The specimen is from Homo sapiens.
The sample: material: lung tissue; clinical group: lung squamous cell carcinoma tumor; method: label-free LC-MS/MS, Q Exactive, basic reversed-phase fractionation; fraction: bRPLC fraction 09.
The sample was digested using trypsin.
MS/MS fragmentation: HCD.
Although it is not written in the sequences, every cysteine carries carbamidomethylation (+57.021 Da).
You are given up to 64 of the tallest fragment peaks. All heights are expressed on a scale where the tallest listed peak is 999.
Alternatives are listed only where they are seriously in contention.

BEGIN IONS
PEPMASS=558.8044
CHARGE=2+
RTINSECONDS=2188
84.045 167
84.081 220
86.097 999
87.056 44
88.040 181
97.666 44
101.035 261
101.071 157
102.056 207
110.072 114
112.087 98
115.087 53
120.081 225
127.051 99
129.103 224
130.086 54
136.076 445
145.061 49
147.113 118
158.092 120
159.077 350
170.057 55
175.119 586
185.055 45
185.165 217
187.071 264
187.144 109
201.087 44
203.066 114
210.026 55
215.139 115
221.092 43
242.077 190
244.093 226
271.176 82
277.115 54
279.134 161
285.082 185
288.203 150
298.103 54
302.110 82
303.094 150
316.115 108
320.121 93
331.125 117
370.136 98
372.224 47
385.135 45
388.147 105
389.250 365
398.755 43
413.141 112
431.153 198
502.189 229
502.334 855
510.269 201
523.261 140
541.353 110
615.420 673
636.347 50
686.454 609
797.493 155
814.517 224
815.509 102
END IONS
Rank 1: [+43.0058]-GSDQAIITLR [very high, 99%]
PTMs: carbamylation on the N-terminus
Calculated monoisotopic mass: 1115.5935 Da
Share of listed intensity explained: 62%
Backbone bonds with an ion: 8 of 9
Protein's organism: Homo sapiens
Neutral mass: 1115.594 Da
Fragment assignments: 84.045: imm Q-NH3 | 86.097: imm L/I | 88.040: imm D | 101.035: b1 | 101.071: imm Q | 112.087: imm R-NH3 | 158.092: y1-NH3 | 170.057: b2-H2O | 175.119: y1 | 185.055: int SD-H2O | 187.144: int IT-CO | 203.066: int SD | 215.139: int IT | 244.093: int DQ | 271.176: y2-NH3 | 285.082: b3-H2O | 288.203: y2 | 303.094: b3 | 331.125: int SDQ | 372.224: y3-NH3 | 389.250: y3 | 398.755: y7-H2O 2+ | 413.141: b4-H2O | 431.153: b4 | 502.189: b5 | 502.334: y4 | 615.420: y5 | 686.454: y6 | 797.493: y7-NH3 | 814.517: y7